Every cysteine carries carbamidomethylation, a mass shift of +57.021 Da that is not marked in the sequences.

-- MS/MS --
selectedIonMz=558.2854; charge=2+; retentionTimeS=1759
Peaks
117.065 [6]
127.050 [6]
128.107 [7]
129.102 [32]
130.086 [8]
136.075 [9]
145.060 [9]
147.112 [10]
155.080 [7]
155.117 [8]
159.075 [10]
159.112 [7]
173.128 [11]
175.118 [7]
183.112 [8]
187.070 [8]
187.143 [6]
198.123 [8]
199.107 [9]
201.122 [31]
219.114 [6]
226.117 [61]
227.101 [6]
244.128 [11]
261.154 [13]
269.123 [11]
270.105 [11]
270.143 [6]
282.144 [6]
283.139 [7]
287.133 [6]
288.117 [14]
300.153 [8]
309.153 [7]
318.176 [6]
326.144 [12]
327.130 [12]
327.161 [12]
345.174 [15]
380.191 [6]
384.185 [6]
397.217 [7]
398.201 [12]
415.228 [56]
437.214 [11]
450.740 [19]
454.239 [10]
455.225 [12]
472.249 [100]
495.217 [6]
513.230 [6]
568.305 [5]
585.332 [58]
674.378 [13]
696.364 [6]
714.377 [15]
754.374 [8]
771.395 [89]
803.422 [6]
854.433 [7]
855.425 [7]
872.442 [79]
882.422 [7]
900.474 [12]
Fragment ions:
147.112: y1
261.154: y2
318.176: y3
415.228: y4
472.249: y5
585.332: y6
714.377: y7
771.395: y8
872.442: y9
145.060: b2
244.128: b3
345.174: b4
129.102: y1-H2O
130.086: y1-NH3
397.217: y4-H2O
398.201: y4-NH3
455.225: y5-NH3
568.305: y6-NH3
696.364: y7-H2O
754.374: y8-NH3
854.433: y9-H2O
127.050: b2-H2O
226.117: b3-H2O
327.161: b4-H2O
384.185: b5-H2O
513.230: b6-H2O
117.065: a2
155.080: int. GP
159.075: int. TG
173.128: int. VT-CO
183.112: int. VT-H2O
187.070: int. GE
201.122: int. VT
269.123: int. PGN
270.105: int. TGE-H2O
282.144: int. GEL-H2O
288.117: int. TGE
300.153: int. GEL
326.144: int. GPGN
Ranked matches:
  GSVTGELGPGNK	0.99
PTMs: none
Elemental formula: C46H78N14O18
Calculated monoisotopic mass: 1114.5619 Da
Precursor mass error: -5.0 ppm
Backbone bonds with an ion: 10 of 11
Protein: Alpha-1,4-N-acetylglucosaminyltransferase (A4GNT, Q9UNA3)
Location: 329-340
Protein's organism: Homo sapiens
Observed mass: 1114.556 Da

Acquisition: The sample material stems from Homo sapiens. Fragmentation mode: HCD.